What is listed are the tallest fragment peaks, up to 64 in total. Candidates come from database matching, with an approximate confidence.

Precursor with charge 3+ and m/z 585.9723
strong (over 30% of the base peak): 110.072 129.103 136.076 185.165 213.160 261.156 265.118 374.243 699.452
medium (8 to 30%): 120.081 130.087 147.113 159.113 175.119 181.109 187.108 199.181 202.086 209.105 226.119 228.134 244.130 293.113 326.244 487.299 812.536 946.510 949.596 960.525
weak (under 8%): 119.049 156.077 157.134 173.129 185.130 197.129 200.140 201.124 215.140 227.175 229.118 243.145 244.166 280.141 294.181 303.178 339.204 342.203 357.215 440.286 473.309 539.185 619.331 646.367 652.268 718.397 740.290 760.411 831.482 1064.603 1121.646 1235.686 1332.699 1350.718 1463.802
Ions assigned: imm Y = 136.08, a2 = 265.12, imm H = 110.07, y7 = 699.45, y8 = 812.54, b2 = 293.11, y5 = 487.30, y9 = 949.60, y1 = 175.12, IIV internal = 326.24, y3 = 303.18, y13-H2O = 1332.70, y13 = 1350.72, y11 = 1121.65, y12 = 1235.69, y14 = 1463.80
Putative IDs:
* YELDNGN(+0.98)HIIVLAAGR 50%
* YELDN(+0.98)GNHIIVLAAGR 45%
From protein: Adenosylhomocysteinase (LOC118273496, A0A2H1VCY7)
Organism: Spodoptera frugiperda

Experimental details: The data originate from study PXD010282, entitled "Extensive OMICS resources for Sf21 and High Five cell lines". Species listed for the study: Spodoptera frugiperda and Trichoplusia ni. Sample conditions: strain: Sf21; material: cells; extract: tryptic peptides, high pH reversed-phase prefractionated; method: MaxQuant Andromeda peak list, HCD FTMS. Protease used: trypsin. Peaks come from MaxQuant's processed lists, in which most multiply charged fragments are given as 1+.